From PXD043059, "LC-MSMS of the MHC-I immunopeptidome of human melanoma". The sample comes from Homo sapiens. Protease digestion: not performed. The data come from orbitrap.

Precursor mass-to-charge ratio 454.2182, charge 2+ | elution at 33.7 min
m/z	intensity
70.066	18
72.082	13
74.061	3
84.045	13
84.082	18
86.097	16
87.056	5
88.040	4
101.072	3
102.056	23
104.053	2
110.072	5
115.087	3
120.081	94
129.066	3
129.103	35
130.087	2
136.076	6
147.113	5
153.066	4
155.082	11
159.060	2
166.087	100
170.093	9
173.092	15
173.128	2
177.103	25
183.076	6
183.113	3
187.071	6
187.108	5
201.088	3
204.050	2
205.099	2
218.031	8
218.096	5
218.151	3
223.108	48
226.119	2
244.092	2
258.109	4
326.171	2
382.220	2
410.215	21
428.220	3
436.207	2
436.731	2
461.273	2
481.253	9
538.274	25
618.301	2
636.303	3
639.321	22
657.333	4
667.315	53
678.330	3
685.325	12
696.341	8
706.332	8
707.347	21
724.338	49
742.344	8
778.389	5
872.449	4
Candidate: EAARAGEGF
How sure: near certain, 99%
Mods: none
Molecular formula: C38H58N12O14
Precursor error: +2.5 ppm
Cleavages seen: 6 of 8
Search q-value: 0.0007
Protein: PDZ domain-containing protein 8 (PDZD8, Q8NEN9)
Organism: Homo sapiens
Neutral mass: 906.422 Da
Stretches of unproven order: A5-E7
Peak identities:
166.09  y1
120.08  Imm-F
667.32  b7-H2O
724.34  b8-H2O
223.11  y2
538.27  b6-H2O
102.06  a1
707.35  y7
410.22  b4-H2O
173.09  a2
84.05  Imm-E-H2O
685.33  b7
481.25  b5-H2O
742.34  b8
183.08  b2-H2O
187.07  internal-GE
778.39  y8
258.11  internal-AGE
657.33  a7
101.07  internal-AG-CO
636.30  y6
428.22  b4
201.09  b2
129.07  internal-AG
205.10  y2-H2O
244.09  internal-GEG
618.30  y6-H2O